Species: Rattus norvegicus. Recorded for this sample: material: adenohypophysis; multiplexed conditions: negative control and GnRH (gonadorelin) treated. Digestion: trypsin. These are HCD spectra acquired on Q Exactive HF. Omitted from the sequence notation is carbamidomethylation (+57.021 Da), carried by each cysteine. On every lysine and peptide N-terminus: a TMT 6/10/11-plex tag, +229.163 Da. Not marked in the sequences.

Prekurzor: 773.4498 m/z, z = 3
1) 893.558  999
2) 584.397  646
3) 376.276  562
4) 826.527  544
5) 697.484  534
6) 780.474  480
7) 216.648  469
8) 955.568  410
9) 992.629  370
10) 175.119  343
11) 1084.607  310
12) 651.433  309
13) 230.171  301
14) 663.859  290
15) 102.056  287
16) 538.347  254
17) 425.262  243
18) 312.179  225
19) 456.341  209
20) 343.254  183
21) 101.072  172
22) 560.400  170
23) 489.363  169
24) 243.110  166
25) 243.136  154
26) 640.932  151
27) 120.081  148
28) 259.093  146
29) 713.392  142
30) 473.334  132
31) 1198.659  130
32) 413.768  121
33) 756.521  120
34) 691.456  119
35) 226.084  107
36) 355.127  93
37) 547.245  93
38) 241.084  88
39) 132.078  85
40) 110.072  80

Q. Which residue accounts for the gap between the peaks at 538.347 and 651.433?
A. The observed gap, 113.086, agrees with the residue mass of leucine or isoleucine (L/I), 113.084.

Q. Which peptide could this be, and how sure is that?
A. LLQLEEENQVLELLIHR 99%

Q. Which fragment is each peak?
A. 101.07 (imm(Q)) | 102.06 (imm(E)) | 110.07 (imm(H)) | 175.12 (y1) | 230.17 (intact tag) | 241.08 (int(EE-H2O)) | 243.11 (int(NQ)) | 243.14 (int(LE)) | 259.09 (int(EE)) | 312.18 (y2) | 343.25 (b1) | 425.26 (y3) | 456.34 (b2) | 538.35 (y4) | 584.40 (b3) | 651.43 (y5) | 697.48 (b4) | 780.47 (y6) | 826.53 (b5) | 893.56 (y7) | 955.57 (b6) | 992.63 (y8) | 1084.61 (b7) | 1198.66 (b8)

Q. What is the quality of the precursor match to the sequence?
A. m/z (calc) = 773.4476; error = +2.9 ppm.

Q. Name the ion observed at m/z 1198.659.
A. m/z 1198.659 is assigned as b8, that is, the first 8 residues (LLQLEEEN), charge 1+.

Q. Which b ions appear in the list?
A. b1, b2, b3, b4, b5, b6, b7 and b8.